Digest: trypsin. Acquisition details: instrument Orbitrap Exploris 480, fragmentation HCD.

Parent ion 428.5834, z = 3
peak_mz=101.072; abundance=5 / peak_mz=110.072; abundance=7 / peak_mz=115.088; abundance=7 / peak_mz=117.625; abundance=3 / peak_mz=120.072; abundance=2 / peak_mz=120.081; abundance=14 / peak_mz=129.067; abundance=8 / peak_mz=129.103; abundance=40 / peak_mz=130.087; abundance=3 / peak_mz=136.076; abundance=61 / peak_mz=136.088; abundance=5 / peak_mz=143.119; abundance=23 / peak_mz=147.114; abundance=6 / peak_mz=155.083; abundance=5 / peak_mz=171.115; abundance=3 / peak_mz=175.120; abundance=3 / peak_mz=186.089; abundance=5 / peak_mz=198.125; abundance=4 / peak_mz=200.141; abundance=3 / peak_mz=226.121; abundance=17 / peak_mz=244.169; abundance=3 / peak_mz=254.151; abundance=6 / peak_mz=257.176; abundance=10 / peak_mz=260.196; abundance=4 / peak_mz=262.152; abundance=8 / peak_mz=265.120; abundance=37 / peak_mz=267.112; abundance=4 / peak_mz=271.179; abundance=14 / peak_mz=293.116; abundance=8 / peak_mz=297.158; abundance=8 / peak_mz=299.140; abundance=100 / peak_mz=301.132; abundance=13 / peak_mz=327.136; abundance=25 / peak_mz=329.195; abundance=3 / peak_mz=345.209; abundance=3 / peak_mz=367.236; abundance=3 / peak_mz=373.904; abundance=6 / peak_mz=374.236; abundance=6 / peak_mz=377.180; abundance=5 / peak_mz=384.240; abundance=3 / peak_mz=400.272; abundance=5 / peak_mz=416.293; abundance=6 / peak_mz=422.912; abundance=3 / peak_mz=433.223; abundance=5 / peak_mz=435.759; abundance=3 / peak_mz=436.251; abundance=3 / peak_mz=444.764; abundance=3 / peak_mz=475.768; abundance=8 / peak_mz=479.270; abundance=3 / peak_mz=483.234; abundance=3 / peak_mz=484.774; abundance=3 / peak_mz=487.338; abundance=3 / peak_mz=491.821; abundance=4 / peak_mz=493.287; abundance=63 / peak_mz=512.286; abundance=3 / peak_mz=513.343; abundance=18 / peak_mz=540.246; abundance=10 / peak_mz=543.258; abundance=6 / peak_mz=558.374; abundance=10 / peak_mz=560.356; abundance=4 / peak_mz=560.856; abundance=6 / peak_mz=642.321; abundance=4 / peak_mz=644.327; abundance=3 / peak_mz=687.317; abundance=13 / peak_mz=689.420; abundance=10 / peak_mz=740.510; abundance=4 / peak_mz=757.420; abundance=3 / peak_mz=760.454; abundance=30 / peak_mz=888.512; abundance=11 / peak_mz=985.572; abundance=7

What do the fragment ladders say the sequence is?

Precursor m/z 428.5834 at 3+ works out to 1282.728 Da neutral mass.

y series read C-terminus first; origin at water plus a proton (19.018):
y1 147.114: +128.096 = K
y3 416.293: +269.179 = a gap that could be L/I + R
y4 487.338: +71.045 = A
y5 558.374: +71.036 = A
y6 689.420: +131.046 = M
y7 760.454: +71.034 = A
y8 888.512: +128.058 = Q
y9 985.572: +97.060 = P
From the last y ion to the intact peptide (MH+): 298.16 = an unread stretch

b series, reading in from the N-terminus, initial value a proton (1.007):
b ion 129.067: +128.060 = a gap that could be Q, or A + G
b ion 186.089: +57.022 = G

Across the two ladders, b 186.089 to the complement of y 985.572: 113.08 = L/I

Result: {128.060}GLPQAMAA{269.179}K, incomplete where a mass is shown. Read L as L or I.

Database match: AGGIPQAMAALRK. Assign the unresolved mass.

The gap of 128.060 is AG, calculated 128.059.
The gap of 269.179 is LR, calculated 269.185.
Whole peptide: calculated 1282.718 Da, measured 1282.728.

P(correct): 99%
Peak assignments: 101.072 (a2), 129.067 (b2), 129.103 (y1-H2O), 130.087 (y1-NH3), 147.114 (y1), 186.089 (b3), 200.141 (y3-NH3++), 244.169 (y4++), 271.179 (y5-NH3++), 297.158 (int(PQA)), 345.209 (y6++), 416.293 (y3), 422.912 (precursor-NH3+++), 436.251 (y8-NH3++), 444.764 (y8++), 484.774 (y9-NH3++), 487.338 (y4), 493.287 (y9++), 558.374 (y5), 689.420 (y6), 760.454 (y7), 888.512 (y8), 985.572 (y9)